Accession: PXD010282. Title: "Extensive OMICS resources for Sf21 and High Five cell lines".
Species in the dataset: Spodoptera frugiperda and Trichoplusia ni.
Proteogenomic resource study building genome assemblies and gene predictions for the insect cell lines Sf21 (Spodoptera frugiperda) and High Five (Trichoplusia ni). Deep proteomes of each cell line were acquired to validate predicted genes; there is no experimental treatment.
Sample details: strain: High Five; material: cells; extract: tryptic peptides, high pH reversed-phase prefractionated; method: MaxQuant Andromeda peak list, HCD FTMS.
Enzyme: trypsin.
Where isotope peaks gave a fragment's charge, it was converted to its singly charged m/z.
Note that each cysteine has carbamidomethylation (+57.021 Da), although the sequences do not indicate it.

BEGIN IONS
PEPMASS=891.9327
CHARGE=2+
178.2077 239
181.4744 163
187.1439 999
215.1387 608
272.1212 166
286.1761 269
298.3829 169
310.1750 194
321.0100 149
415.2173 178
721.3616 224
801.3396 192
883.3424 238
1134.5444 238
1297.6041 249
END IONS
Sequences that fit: {"TLAEAYNDLATFYYK": 0.99}
Modifications: none; Chemical formula: C84H119N17O26; Monoisotopic mass: 1781.8512 Da; Error: -0.2 ppm; Protein: Tonsoku-like protein (LOC113503820, A0A7E5WMU5); Protein positions: 21-35; Residues the ladder does not order: T1-L2, N7-A10, T11-Y13, Y14-K15
Peak assignments: 187.14 a2 | 215.14 b2 | 272.12 int(AEA) | 286.18 b3 | 310.18 y2 | 415.22 b4 | 721.36 y5 | 1134.54 y9 | 1297.60 y10